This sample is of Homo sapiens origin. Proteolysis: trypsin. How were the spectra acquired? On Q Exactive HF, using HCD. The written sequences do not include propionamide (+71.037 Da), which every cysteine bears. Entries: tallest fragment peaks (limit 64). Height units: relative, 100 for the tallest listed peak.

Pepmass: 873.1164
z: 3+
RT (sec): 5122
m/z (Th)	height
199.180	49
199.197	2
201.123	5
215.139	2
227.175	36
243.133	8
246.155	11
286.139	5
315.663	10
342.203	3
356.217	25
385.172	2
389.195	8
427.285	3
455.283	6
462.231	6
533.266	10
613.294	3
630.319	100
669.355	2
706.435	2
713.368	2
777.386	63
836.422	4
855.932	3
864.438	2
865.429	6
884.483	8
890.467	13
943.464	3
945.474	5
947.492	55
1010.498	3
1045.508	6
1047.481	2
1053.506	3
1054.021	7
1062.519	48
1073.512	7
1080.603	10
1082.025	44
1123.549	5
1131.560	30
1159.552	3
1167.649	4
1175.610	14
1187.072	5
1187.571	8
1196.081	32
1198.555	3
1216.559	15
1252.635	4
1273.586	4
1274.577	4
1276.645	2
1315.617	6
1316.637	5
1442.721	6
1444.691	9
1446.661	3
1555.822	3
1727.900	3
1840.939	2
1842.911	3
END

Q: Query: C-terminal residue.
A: Arginine, R.

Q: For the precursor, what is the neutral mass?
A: 2616.327 Da, found by subtracting 1.00728 from the m/z and multiplying the difference by 3.

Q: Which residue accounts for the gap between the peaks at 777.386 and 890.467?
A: The distance between the peaks is 113.081, which fits the residue mass of leucine or isoleucine (L/I), 113.084.

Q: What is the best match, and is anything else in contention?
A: LLEVGSERPVSCTLDGLFPASEAR
Assignment confidence: near certain
Alternatives: n/a

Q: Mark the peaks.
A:
630.32: y6
777.39: y7
947.49: y9
199.18: a2
1062.52: y10
1082.03: y20(2+)
227.18: b2
1196.08: y22(2+)
1131.56: y21(2+)
356.22: b3
1175.61: y11
890.47: y8
246.16: y2
533.27: y5
1080.60: b10
315.66: y6(2+)
1187.57: y22-NH3(2+)
884.48: b8
389.20: y7(2+)
243.13: LE internal
1073.51: y20-NH3(2+)
1442.72: b13
462.23: y4
455.28: b4
286.14: EVG internal
945.47: y17(2+)
1187.07: y22-H2O(2+)
1252.64: y23(2+)
1167.65: b11
613.29: y6-NH3
342.20: LEV internal
1555.82: b14
1053.51: y19(2+)
215.14: TL internal
864.44: b16(2+)
385.17: PASE internal
1840.94: b17
1276.65: y12

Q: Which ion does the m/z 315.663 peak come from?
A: Ion: y6(2+). m/z: 315.663. Corresponds to the last 6 residues (PASEAR), charge 2+.